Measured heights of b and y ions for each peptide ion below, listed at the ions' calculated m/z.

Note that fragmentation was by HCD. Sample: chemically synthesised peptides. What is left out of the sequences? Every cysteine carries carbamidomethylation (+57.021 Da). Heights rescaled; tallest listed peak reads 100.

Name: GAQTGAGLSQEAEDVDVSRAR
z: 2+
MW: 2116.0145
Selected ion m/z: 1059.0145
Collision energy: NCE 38
mz=129.066 int=11.0 [b2]
mz=175.119 int=68.2 [y1]
mz=246.156 int=21.9 [y2]
mz=257.124 int=23.3 [b3]
mz=358.172 int=22.7 [b4]
mz=559.283 int=29.6 [y10 2+]
mz=588.358 int=100.0 [y5]
mz=656.336 int=19.9 [b8]
mz=743.368 int=20.4 [b9]
mz=802.453 int=59.8 [y7]
mz=816.403 int=43.0 [y15 2+]
mz=851.921 int=22.3 [y16 2+]
mz=930.956 int=22.9 [y18 2+]
$$$$

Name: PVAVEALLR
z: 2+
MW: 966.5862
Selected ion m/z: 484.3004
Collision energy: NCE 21
mz=175.119 int=5.3 [y1]
mz=197.128 int=51.7 [b2]
mz=268.166 int=22.5 [b3]
mz=367.234 int=13.5 [b4]
mz=401.287 int=5.3 [y3]
mz=472.324 int=8.8 [y4]
mz=601.367 int=29.7 [y5]
mz=700.435 int=24.0 [y6]
mz=771.472 int=100.0 [y7]
mz=870.541 int=16.9 [y8]
$$$$

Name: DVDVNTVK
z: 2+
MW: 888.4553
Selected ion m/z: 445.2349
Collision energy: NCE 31
mz=147.113 int=6.7 [y1]
mz=215.103 int=22.6 [b2]
mz=246.181 int=5.1 [y2]
mz=330.130 int=6.3 [b3]
mz=347.229 int=5.1 [y3]
mz=387.721 int=0.8 [y7 2+]
mz=429.198 int=0.5 [b4]
mz=461.272 int=10.9 [y4]
mz=560.340 int=14.5 [y5]
mz=675.367 int=100.0 [y6]
$$$$

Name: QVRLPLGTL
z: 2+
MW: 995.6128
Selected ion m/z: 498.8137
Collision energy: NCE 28
mz=132.102 int=64.1 [y1]
mz=228.134 int=13.8 [b2]
mz=233.150 int=66.4 [y2]
mz=249.163 int=4.3 [b4 2+]
mz=290.171 int=11.8 [y3]
mz=297.690 int=9.1 [b5 2+]
mz=354.232 int=6.2 [b6 2+]
mz=382.742 int=8.3 [b7 2+]
mz=384.235 int=7.9 [b3]
mz=433.266 int=31.5 [b8 2+]
mz=497.319 int=19.9 [b4]
mz=500.308 int=16.4 [y5]
mz=707.456 int=72.7 [b6]
mz=764.478 int=100.0 [b7]
mz=769.493 int=33.6 [y7]
mz=865.525 int=49.0 [b8]
mz=868.561 int=4.1 [y8]
$$$$

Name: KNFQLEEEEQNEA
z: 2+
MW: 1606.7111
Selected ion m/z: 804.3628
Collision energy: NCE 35
mz=219.098 int=13.5 [y2]
mz=333.140 int=39.2 [y3]
mz=390.214 int=27.2 [b3]
mz=461.199 int=18.1 [y4]
mz=518.272 int=62.4 [b4]
mz=631.356 int=100.0 [b5]
mz=695.318 int=11.3 [b11 2+]
mz=759.839 int=19.7 [b12 2+]
mz=760.399 int=80.8 [b6]
mz=889.441 int=73.9 [b7]
mz=1018.484 int=67.5 [b8]
mz=1147.527 int=53.8 [b9]
mz=1275.585 int=28.1 [b10]
mz=1389.628 int=9.3 [b11]
$$$$

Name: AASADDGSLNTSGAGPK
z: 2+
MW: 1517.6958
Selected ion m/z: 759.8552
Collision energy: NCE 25
mz=143.081 int=14.2 [b2]
mz=147.113 int=14.1 [y1]
mz=230.114 int=43.9 [b3]
mz=244.166 int=15.1 [y2]
mz=301.151 int=26.1 [b4]
mz=301.187 int=21.5 [y3]
mz=416.178 int=29.1 [b5]
mz=429.246 int=23.5 [y5]
mz=516.278 int=29.7 [y6]
mz=531.205 int=15.4 [b6]
mz=617.325 int=33.1 [y7]
mz=645.302 int=32.6 [y14 2+]
mz=675.258 int=13.5 [b8]
mz=688.818 int=95.9 [y15 2+]
mz=724.337 int=23.7 [y16 2+]
mz=731.368 int=100.0 [y8]
mz=844.452 int=72.8 [y9]
mz=931.484 int=45.0 [y10]
mz=988.506 int=93.5 [y11]
mz=1090.465 int=20.5 [b12]
mz=1103.533 int=75.1 [y12]
mz=1218.560 int=99.0 [y13]
mz=1289.597 int=24.7 [y14]
$$$$